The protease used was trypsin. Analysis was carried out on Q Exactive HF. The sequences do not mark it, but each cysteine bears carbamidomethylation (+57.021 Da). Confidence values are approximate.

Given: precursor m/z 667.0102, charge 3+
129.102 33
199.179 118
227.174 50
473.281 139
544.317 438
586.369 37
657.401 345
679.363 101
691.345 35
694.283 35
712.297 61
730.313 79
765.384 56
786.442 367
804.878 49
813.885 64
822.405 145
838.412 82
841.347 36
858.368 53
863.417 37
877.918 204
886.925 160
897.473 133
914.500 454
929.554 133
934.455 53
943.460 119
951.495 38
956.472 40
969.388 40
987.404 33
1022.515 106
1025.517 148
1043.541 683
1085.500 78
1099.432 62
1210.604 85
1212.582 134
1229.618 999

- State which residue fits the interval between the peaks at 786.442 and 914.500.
  It works out to 128.058, which fits glutamine (Q) (residue mass 128.059).

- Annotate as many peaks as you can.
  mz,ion
199.179,a2
227.174,b2
473.281,y4
544.317,y5
657.401,y6
679.363,y11^2
765.384,y13^2
786.442,y7
813.885,y14-17^2
822.405,y14^2
877.918,y15-18^2
886.925,y15^2
897.473,y8-17
914.500,y8
934.455,y16-18^2
943.460,y16^2
956.472,b8
1043.541,y9
1212.582,y10-17
1229.618,y10

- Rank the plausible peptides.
  * LLENGDKWEQEIAANLR [99%]

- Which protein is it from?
  4Fe-4S ferredoxin-type domain-containing protein (PPAR00522_LOCUS357, A0A7S0UQ60, Polytomella parva), residues 207 to 223.

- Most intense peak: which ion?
  The annotation at m/z 1229.618 is y10, which stands for the last 10 residues (WEQEIAANLR), charge 1+.

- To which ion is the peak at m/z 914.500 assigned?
  m/z 914.500 is due to y8, that is, the last 8 residues (QEIAANLR), charge 1+.

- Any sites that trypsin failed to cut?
  Uncut after K7; total 1.